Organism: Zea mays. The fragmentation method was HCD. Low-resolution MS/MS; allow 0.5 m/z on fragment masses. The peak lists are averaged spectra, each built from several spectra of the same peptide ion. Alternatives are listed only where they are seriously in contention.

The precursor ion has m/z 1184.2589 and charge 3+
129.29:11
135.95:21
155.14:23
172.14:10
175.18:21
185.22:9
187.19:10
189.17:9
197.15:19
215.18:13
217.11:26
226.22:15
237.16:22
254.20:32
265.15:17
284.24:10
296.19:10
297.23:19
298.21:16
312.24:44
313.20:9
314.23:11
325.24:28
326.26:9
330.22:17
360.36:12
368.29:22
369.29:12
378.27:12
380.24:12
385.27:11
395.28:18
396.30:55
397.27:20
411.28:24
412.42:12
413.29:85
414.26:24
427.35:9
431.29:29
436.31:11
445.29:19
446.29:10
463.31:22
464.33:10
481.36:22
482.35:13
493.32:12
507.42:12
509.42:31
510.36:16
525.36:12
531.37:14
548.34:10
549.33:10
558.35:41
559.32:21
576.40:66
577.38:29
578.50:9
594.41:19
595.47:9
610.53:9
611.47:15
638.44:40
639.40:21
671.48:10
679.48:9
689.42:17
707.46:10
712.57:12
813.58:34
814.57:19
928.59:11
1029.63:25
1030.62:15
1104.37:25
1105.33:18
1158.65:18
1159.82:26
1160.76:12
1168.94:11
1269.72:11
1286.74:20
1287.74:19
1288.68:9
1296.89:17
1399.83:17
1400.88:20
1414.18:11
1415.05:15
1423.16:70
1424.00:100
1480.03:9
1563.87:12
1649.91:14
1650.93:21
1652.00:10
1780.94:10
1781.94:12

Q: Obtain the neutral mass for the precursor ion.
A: Applying (m/z − 1.00728) × 3 yields 3549.755 Da.

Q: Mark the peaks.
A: [(175.18, "y_1 +R"), (312.24, "y_2 +H"), (411.28, "y_3 +V"), (611.47, "y_5 +SI"), (712.57, "y_6 +T"), (813.58, "y_7 +T"), (928.59, "y_8 +D"), (1029.63, "y_9 +T"), (1158.65, "y_10 +E"), (1286.74, "y_11 +Q"), (1399.83, "y_12 +L"), (1649.91, "y_14 +SY"), (1780.94, "y_15 +M"), (1104.37, "y_19^2"), (1168.94, "y_20^2 +E"), (1423.16, "y_26^2"), (217.11, "b_2 +DT"), (330.22, "b_3 +I"), (431.29, "b_4 +T"), (707.46, "b_6 +YI"), (413.29, "b_4-H2O"), (576.40, "b_5-H2O"), (689.42, "b_6-H2O"), (189.17, "a_2"), (594.41, "b_5 or y_5-NH3"), (414.26, "b_4-H2O 13C"), (577.38, "b_5-H2O 13C"), (814.57, "y_7 13C"), (1030.62, "y_9 13C"), (1287.74, "y_11 13C"), (1781.94, "y_15 13C")]

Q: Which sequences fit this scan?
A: DTITYIPGVAAIEPSELMSYLQETDTTSIVHR - 99%